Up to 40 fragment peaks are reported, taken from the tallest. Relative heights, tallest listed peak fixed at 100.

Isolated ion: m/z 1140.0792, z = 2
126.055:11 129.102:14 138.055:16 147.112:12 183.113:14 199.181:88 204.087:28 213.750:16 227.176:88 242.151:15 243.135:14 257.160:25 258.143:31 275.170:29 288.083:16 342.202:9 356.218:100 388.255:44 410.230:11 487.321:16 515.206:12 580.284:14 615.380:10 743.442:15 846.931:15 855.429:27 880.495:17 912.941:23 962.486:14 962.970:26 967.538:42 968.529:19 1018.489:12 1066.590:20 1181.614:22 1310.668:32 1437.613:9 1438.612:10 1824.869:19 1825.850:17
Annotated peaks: 147.112 y1 +K; 275.170 y2 +Q; 388.255 y3 +I; 487.321 y4 +V; 615.380 y5 +Q; 743.442 y6 +Q; 880.495 y7 +H; 967.538 y8 +S; 1066.590 y9 +V; 1181.614 y10 +D; 1310.668 y11 +E; 855.429 y15²⁺; 1824.869 y16 +N[+0.9840]; 912.941 y16²⁺; 962.486 y17²⁺ +V; 227.176 b2 +II; 356.218 b3 +E; 129.102 y1-H2O; 257.160 y2-H2O; 258.143 y2-NH3; 1018.489 y18-NH3²⁺; 199.181 a2; 242.151 internal IQ; 243.135 internal IE; 288.083 internal N[+0.9840]GD; 342.202 internal IEV
Rank 1: IIEVN[+0.9840]GDNIEDVSHQQVIQK
Confidence: 0.90
Formula: C97H159N27O36 | Calculated monoisotopic mass: 2278.1441 Da | Backbone bonds with an ion: 15 of 19 | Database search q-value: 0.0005 | From protein: PDZ domain-containing protein (DPMN_010109, A0A9D4S0R2) | Protein positions: 231-250

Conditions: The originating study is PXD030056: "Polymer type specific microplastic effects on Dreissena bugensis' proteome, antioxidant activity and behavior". The specimen is from Dreissena rostriformis bugensis. Experimental condition: material: digestive gland. Protease used: trypsin. The peptides were measured on Q Exactive HF-X.